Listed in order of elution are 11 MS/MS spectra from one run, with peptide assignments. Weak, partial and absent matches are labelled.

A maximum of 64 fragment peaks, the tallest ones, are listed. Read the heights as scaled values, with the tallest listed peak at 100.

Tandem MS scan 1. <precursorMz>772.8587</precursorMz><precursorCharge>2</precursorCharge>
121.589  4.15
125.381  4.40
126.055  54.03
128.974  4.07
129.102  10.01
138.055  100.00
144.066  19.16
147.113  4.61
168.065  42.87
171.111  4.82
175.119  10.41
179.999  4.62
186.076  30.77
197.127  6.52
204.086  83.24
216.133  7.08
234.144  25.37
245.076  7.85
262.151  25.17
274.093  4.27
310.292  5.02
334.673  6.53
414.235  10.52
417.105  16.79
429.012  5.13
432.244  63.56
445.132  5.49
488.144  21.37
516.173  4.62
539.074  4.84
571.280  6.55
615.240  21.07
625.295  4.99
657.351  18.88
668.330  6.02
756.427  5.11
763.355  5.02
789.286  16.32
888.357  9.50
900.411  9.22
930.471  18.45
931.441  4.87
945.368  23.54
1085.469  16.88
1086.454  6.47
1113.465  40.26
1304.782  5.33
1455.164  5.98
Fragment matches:
y1 +K: 147.113
y2 +S: 234.144
y4 +PT: 432.244
y7 +GPA: 657.351
y8 +V: 756.427
y9 +C(+71.04): 930.471
b4: 445.132
b5 +A: 516.173
b6 +V: 615.240
b7 +C(+71.04): 789.286
b8 +V: 888.357
b9 +G: 945.368
b11 +PA: 1113.465
y1-H2O: 129.102
y2-H2O: 216.133
y4-H2O: 414.235
a11: 1085.469
ID: M(+15.99)AD(-18.01)EAVC(+71.04)VGPAPTSK 0.50 or M(+15.99)ADE(-18.01)AVC(+71.04)VGPAPTSK 0.35
These differ only in where the modification sits.

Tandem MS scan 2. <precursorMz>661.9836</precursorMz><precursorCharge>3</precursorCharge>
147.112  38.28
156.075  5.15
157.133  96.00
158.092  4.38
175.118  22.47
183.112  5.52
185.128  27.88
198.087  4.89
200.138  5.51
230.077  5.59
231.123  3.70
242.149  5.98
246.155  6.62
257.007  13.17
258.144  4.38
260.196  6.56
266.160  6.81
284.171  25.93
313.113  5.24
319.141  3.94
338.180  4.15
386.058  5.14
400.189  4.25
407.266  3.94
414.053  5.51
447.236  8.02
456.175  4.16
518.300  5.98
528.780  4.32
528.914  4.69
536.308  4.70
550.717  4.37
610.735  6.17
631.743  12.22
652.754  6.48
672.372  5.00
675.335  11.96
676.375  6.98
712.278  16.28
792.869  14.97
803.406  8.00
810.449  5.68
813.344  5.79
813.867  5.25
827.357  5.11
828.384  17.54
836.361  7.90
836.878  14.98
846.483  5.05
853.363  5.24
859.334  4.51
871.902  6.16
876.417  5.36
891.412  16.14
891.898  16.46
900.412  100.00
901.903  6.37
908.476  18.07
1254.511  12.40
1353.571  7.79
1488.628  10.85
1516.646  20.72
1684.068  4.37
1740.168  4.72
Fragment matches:
y1 +K: 147.112
y2 +H: 284.171
y3 +Y: 447.236
y5 +EV: 675.335
y5++: 338.180
y6 +Q: 803.406
y14++: 792.869
y15++ +A: 828.384
y16++ +S: 871.902
y17++ +G: 900.412
b2 +AI: 185.128
b3 +G: 242.149
y2-H2O: 266.160
y17-H2O++: 891.412
y17-NH3++: 891.898
a2: 157.133
int(IGS): 258.144
ID: AIGSASEGAQSSLQEVYHK and a sodium ion in place of a proton (+21.982 Da), position not fixed by the fragments 0.90

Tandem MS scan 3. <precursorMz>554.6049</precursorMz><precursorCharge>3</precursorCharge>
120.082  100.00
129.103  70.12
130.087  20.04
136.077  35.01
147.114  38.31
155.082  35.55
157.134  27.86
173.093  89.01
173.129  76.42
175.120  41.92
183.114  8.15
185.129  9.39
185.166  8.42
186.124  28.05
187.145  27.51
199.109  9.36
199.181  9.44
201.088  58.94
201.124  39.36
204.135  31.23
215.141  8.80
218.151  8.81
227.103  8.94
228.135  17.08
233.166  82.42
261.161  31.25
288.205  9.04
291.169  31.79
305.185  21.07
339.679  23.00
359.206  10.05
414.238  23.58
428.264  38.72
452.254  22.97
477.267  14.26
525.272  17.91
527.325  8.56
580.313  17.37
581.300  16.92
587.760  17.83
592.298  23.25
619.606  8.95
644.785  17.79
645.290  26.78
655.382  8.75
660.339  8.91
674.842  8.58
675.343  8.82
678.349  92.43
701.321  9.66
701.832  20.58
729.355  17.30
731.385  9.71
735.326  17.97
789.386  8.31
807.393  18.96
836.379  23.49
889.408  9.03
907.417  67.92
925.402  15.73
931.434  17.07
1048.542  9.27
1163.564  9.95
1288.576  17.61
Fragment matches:
y1 +K: 147.114
y2 +G: 204.135
y3 +S: 291.169
y5 +SV: 477.267
y6 +D: 592.298
y7 +H: 729.355
y8 +W(+15.99): 931.434
y10++ +NE: 587.760
y11 +N: 1288.576
y11++: 644.785
y12++ +I: 701.321
b2 +IF: 261.161
b6: 731.385
y1-H2O: 129.103
y1-NH3: 130.087
y2-H2O: 186.124
a2: 233.166
imm(F): 120.082
y11++ 13C: 645.290
ID: IFINNEW(+15.99)HDSVSGK 0.75

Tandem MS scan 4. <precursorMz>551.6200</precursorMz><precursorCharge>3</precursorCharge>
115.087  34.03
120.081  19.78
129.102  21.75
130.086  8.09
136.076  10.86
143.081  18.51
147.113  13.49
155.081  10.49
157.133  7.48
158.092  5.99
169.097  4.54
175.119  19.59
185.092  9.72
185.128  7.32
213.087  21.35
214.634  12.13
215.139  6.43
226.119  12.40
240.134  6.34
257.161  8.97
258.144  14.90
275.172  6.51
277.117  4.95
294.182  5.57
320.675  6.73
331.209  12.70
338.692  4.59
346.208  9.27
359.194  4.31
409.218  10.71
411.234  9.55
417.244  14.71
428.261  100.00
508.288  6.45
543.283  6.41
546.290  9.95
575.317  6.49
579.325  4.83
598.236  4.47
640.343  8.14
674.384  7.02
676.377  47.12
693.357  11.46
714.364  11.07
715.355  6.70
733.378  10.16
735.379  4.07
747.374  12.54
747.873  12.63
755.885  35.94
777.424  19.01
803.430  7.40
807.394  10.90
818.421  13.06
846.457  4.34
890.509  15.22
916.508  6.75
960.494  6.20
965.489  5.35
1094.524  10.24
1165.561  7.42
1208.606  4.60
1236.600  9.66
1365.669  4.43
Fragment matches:
y1 +K: 147.113
y2 +Q: 275.172
y3 +A: 346.208
y4 +A: 417.244
y5 +E: 546.290
y6 +F: 693.357
y7 +N: 807.394
y12++: 714.364
y13++ +T(-18.01): 755.885
b2 +AA: 143.081
b3 +T(-18.01): 226.119
b9: 960.494
b11 +FE: 1236.600
y1-H2O: 129.102
y1-NH3: 130.086
y2-H2O: 257.161
y2-NH3: 258.144
y13-NH3++: 747.374
b7-H2O: 715.355
a2: 115.087
a11: 1208.606
imm(F): 120.081
imm(Y): 136.076
y13-NH3++ 13C: 747.873
ID: AAT(-18.01)SRYTLNFEAAQK 0.60 or AATS(-18.01)RYTLNFEAAQK 0.15 or AATSRYT(-18.01)LNFEAAQK 0.15
These differ only in where the modification sits.

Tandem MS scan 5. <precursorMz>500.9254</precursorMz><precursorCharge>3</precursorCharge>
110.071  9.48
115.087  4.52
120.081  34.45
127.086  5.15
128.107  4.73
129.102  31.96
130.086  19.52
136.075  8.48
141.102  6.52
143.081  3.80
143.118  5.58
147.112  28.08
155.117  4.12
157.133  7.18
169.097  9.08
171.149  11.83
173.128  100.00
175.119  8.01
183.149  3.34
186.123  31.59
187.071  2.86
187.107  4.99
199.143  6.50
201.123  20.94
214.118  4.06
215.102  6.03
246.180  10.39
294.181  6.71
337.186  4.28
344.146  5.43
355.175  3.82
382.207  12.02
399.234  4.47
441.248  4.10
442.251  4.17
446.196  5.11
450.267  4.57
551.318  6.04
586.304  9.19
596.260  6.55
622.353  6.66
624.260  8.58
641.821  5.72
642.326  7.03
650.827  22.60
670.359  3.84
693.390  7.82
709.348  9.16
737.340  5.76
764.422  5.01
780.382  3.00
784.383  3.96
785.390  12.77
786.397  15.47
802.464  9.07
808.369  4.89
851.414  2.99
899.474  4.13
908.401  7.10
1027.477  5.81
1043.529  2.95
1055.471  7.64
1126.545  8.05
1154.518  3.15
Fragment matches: none made
ID: no reliable match

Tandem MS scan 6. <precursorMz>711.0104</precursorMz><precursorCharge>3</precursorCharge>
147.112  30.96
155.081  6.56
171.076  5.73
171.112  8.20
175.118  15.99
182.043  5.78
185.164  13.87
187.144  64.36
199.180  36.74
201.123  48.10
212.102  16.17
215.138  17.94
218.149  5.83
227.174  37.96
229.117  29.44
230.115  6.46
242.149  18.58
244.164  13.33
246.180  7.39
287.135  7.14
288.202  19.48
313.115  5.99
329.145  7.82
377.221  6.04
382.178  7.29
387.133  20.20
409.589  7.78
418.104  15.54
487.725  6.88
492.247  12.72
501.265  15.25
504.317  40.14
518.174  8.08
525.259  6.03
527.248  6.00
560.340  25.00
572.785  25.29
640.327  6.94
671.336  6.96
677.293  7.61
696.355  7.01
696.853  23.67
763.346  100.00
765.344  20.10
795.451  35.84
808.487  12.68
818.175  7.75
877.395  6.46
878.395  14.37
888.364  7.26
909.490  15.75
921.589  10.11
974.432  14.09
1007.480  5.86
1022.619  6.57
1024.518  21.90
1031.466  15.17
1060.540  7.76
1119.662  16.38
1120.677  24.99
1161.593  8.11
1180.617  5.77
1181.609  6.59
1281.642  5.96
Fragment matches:
y1 +K: 147.112
y2 +V: 246.180
y3 +M: 377.221
y4 +D: 492.247
y6 +PC(+71.04): 763.346
y6++: 382.178
y7 +N: 877.395
y8 +P: 974.432
y8++: 487.725
y9 +G: 1031.466
b2 +LL: 227.174
a2: 199.180
int(QAE): 329.145
int(PC(+71.04)D): 387.133
int(PC(+71.04)DM): 518.174
y7 13C: 878.395
ID: LLIQAEQTSDGPNPC(+71.04)DMVK via the M+1 peak 0.90 or LLIQAEQ(+0.98)TSDGPNPC(+71.04)DMVK 0.05
The 1 Da shift has two readings: isotope or deamidation.

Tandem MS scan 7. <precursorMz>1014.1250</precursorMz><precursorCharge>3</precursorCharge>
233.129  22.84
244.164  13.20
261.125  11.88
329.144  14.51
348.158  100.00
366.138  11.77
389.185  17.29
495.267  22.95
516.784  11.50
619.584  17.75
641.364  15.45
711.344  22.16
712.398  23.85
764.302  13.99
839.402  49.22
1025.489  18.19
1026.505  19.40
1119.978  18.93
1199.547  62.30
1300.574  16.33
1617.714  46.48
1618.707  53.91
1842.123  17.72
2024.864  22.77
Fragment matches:
y2 +PK: 244.164
y4 +NH: 495.267
y6 +TD: 711.344
y7 +Q: 839.402
y9 +SV: 1025.489
y10 +C(+71.04): 1199.547
y11 +T: 1300.574
y14 +GPY: 1617.714
y17 +YDE: 2024.864
y19++ +DV: 1119.978
b3 +SIM(+15.99): 348.158
int(IM(+15.99)-CO): 233.129
int(IM(+15.99)): 261.125
int(NVD): 329.144
int(M(+15.99)IQ): 389.185
y14 13C: 1618.707
ID: SIM(+15.99)IQNVDVYDEGPYTC(+71.04)SVQTDNHPK 0.90

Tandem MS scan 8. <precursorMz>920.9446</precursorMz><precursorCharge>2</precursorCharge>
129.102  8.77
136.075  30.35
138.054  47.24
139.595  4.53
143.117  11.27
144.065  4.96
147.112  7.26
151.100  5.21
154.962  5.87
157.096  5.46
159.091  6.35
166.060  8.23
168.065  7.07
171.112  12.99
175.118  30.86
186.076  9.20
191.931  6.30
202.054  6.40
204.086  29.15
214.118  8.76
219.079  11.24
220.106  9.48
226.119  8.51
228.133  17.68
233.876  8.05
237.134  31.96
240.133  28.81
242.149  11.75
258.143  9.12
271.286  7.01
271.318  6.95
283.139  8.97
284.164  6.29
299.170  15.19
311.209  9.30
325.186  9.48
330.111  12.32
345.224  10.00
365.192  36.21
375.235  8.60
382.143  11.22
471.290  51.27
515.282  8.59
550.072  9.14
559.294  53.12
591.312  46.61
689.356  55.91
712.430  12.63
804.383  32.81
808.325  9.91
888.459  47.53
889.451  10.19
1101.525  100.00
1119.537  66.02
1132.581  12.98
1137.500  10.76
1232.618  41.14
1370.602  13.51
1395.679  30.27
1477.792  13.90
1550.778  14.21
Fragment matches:
y1 +R: 175.118
y3 +GL: 345.224
y7: 689.356
y8 +D: 804.383
y10 +W(+15.99)I: 1119.537
y11 +I: 1232.618
y12 +Y: 1395.679
b2 +VQ: 228.133
b3 +A: 299.170
y10-H2O: 1101.525
int(AM(+15.99)Y): 382.143
imm(Y): 136.075
imm(W): 159.091
ID: VQAM(+15.99)YIW(+15.99)IDGTGEGLR 0.75

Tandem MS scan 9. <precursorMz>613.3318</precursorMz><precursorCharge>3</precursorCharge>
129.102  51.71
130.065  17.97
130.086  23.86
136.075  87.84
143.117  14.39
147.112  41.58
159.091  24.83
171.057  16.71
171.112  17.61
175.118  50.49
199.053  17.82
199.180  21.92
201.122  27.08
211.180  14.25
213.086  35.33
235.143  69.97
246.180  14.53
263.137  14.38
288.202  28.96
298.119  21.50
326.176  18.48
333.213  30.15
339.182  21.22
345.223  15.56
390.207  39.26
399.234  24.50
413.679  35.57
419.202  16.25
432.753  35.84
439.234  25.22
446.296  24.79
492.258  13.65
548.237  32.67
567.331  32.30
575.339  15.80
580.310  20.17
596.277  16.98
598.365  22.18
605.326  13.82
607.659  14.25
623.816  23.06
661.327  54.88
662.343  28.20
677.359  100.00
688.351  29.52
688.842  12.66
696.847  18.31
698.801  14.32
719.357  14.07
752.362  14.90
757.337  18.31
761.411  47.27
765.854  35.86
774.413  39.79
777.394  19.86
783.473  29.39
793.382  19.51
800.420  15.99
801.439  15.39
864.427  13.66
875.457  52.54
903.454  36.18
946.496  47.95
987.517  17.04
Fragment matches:
y1 +K: 147.112
y2 +V: 246.180
y3 +S: 333.213
y4 +L: 446.296
y5 +E: 575.339
y6 +W: 761.411
y7 +N: 875.457
y8 +A: 946.496
b7++: 390.207
b12++: 696.847
y1-H2O: 129.102
y1-NH3: 130.086
b4-H2O: 439.234
b5-H2O: 567.331
b11-NH3++: 623.816
precursor-NH3+++: 607.659
imm(W): 159.091
ID: M(+15.99)PVIKPD(-18.01)IANWELSVK 0.50

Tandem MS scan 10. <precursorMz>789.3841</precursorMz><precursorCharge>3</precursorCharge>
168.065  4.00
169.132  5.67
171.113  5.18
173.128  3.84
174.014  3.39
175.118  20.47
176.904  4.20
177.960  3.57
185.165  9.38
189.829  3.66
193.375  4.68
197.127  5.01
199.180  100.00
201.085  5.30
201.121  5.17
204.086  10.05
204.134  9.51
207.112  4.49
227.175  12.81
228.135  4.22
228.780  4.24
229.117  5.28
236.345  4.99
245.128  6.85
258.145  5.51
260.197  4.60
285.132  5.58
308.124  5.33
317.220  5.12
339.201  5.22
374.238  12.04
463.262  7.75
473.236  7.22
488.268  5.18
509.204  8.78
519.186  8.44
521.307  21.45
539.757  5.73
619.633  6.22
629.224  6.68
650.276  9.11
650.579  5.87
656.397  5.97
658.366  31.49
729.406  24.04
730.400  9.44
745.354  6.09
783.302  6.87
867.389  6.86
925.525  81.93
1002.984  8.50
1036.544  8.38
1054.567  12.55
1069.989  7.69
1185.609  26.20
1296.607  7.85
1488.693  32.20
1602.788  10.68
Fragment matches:
y2 +GK: 204.134
y3 +L: 317.220
y4 +G: 374.238
y5 +F: 521.307
y6 +H: 658.366
y7 +A: 729.406
y9 +PV: 925.525
y9++: 463.262
y10 +E: 1054.567
y11 +M: 1185.609
y13 +C(+71.04)E: 1488.693
b2 +II: 227.175
b8-H2O: 745.354
a2: 199.180
int(PV-CO): 169.132
int(VA): 171.113
int(PV): 197.127
int(ID-CO): 201.121
int(GLG): 228.135
int(ID): 229.117
int(HF): 285.132
int(SGY): 308.124
ID: IIDGGSGYLC(+71.04)EMEPVAHFGLGK via the M+2 peak 0.99

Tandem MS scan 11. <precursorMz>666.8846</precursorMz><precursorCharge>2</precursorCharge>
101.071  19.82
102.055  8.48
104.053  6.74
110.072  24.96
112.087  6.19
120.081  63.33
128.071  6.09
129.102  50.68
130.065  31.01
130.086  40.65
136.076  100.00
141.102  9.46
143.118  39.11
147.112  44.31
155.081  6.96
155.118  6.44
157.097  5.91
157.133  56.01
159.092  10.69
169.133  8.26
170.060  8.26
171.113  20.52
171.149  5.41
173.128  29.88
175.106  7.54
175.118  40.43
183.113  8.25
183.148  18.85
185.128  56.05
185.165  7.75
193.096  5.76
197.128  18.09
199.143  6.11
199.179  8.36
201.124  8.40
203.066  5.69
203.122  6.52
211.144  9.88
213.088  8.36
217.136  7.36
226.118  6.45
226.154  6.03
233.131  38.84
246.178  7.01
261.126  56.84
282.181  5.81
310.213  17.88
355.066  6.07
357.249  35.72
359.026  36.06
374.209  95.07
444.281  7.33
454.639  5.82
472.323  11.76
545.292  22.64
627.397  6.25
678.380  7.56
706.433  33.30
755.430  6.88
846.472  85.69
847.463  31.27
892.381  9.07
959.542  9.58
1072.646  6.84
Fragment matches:
y1 +K: 147.112
y3 +PL: 357.249
y4 +S: 444.281
y6 +SF: 678.380
y8 +PA: 846.472
y9 +I: 959.542
y10 +L: 1072.646
b2 +M(+15.99)L: 261.126
b3 +L: 374.209
y1-H2O: 129.102
y1-NH3: 130.086
b2-CH4SO: 197.128
b3-CH4SO: 310.213
a2: 233.131
int(IPA): 282.181
imm(M): 104.053
imm(F): 120.081
ID: M(+15.99)LLIPASFSPLK 0.99

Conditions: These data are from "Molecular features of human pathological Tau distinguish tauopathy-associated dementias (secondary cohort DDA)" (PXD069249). This sample is of Homo sapiens origin. Brain homogenised, sarkosyl-insoluble fraction isolated, FASP digestion with trypsin, C18 desalting; nanoLC (120 min gradient, C18) on Q Exactive, label-free DDA with HCD. Experimental condition: material: brain tissue, Brodmann area 39; extract: sarkosyl-insoluble fraction; clinical group: corticobasal degeneration. Cleaved with trypsin. Acquired on Q Exactive HF with HCD.